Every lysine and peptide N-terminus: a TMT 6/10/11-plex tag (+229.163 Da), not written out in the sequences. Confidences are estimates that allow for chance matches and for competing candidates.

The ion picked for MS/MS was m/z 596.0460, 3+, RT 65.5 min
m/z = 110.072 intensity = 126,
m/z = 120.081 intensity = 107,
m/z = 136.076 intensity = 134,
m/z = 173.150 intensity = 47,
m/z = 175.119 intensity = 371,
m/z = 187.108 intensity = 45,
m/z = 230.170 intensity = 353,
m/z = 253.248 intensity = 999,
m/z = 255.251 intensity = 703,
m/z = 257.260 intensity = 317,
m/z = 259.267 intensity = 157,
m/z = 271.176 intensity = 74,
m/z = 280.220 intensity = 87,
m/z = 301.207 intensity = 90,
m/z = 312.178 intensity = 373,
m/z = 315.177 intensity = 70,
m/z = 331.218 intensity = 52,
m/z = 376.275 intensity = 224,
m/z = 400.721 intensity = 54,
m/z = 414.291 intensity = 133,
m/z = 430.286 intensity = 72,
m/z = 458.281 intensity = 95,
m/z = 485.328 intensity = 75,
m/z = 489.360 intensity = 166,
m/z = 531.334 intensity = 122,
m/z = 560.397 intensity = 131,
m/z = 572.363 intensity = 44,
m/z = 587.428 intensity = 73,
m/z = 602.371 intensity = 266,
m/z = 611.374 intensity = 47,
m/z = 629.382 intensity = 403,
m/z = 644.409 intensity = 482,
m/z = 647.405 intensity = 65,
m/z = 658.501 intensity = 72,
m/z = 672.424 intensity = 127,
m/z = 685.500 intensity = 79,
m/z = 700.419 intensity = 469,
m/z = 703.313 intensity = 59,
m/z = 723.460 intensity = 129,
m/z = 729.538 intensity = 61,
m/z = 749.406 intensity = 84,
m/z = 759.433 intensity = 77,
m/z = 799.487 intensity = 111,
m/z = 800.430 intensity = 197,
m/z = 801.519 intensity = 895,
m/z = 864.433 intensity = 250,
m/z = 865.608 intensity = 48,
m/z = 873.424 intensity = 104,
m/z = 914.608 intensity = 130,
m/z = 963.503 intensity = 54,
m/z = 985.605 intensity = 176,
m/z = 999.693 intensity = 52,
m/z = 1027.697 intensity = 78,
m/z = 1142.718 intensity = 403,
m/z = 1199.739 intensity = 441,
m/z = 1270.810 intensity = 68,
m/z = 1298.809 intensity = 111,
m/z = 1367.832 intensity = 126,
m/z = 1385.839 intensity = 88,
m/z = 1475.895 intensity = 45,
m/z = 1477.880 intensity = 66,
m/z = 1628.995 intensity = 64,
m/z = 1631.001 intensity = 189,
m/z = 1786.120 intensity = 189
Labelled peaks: y1 (175.119); whole tag (230.170); y2-NH3 (271.176); b1 (587.428); y6 (644.409); a2 (658.501); y7 (759.433); b3 (801.519); b4 (914.608); y9 (985.605); a5 (999.693); b5 (1027.697); b6 (1142.718); b7 (1199.739); a8 (1270.810); b8 (1298.809); b9-H2O (1367.832); b9 (1385.839); precursor (1786.120)
Putative IDs:
1. KVDLLDGVSIIR (99%)
Elemental formula: C75[13C]8H146N18[15N]2O22; Monoisotopic mass: 1785.1130 Da; Precursor error: +1.8 ppm; Cleavages seen: 9 of 11

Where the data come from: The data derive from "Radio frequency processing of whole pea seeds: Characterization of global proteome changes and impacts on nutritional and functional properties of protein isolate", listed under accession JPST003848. The sample under study is from Lathyrus oleraceus subsp. oleraceus. Sample details: material: seed protein isolate. Digestion was done with trypsin. Instrument = Q Exactive.